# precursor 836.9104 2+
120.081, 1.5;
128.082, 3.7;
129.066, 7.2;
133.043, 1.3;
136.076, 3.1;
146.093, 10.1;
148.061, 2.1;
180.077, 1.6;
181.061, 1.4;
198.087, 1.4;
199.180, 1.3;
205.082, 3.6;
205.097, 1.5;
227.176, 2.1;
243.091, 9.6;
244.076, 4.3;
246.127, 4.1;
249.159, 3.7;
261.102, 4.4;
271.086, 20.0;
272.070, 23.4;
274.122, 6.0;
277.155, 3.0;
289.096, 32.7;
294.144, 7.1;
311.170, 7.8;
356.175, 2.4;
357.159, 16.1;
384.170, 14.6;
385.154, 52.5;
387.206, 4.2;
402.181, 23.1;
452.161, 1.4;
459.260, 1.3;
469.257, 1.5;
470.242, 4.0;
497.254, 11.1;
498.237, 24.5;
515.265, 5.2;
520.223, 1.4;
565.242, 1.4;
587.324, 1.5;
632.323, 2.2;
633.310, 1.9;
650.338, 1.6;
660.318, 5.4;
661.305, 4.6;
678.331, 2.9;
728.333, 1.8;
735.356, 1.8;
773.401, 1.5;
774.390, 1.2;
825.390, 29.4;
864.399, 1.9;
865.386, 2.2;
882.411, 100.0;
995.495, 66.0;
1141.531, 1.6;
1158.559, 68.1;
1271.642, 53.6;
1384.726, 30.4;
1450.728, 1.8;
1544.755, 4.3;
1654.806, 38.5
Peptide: QC[+57.0215]ILYLGPRYGFGE
Probability correct: 0.99
Runners-up: none found
Mods: carbamidomethylation on C2
Precursor error: -1.0 ppm
Backbone bonds with an ion: 10 of 13
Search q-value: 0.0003
Protein: Peptidyl-prolyl cis-trans isomerase FKBP5 (FKBP5, Q13451)
Protein positions: 214-227
Taxon: Homo sapiens
Measured neutral mass: 1671.806 Da
Order not shown by the fragments: R9-F12
Fragment matches: 120.08 is imm F, 133.04 is imm C(cam), 136.08 is imm Y, 148.06 is y1+, 199.18 is int IL-CO, 205.08 is y2+, 205.10 is int GF, 227.18 is int IL, 246.13 is int C[+57.0215]I-CO, 249.16 is int LY-CO, 261.10 is a2+, 271.09 is b2-H2O+, 272.07 is b2-NH3+, 274.12 is int C[+57.0215]I, 277.16 is int LY, 289.10 is b2+, 384.17 is b3-H2O+, 385.15 is b3-NH3+, 387.21 is int C[+57.0215]IL, 402.18 is b3+, 497.25 is b4-H2O+, 498.24 is b4-NH3+, 515.27 is b4+, 660.32 is b5-H2O+, 661.31 is b5-NH3+, 678.33 is b5+, 728.33 is y6+, 773.40 is b6-H2O+, 774.39 is b6-NH3+, 825.39 is y7+, 864.40 is y8-H2O+, 865.39 is y8-NH3+, 882.41 is y8+, 995.50 is y9+, 1141.53 is y10-NH3+, 1158.56 is y10+, 1271.64 is y11+, 1384.73 is y12+, 1450.73 is b12-H2O+, 1544.76 is y13+

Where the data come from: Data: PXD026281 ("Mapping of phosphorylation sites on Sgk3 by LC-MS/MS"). The sample comes from Homo sapiens. The study maps phosphorylation sites on recombinant human Sgk3 kinase purified from two expression hosts, insect Sf9 cells and human HEK 293T cells, to check stimulation loop, turn motif and hydrophobic motif phosphorylation. Each purified protein was digested with GluC and analysed by LC-MS/MS. Recorded for this sample: strain: HEK 293T cells (expression host); material: purified recombinant Sgk3 protein; extract: GluC digest. The proteins underwent Glu-C digestion. Which instrument? Q Exactive. Where isotope peaks gave a fragment's charge, it was converted to its singly charged m/z.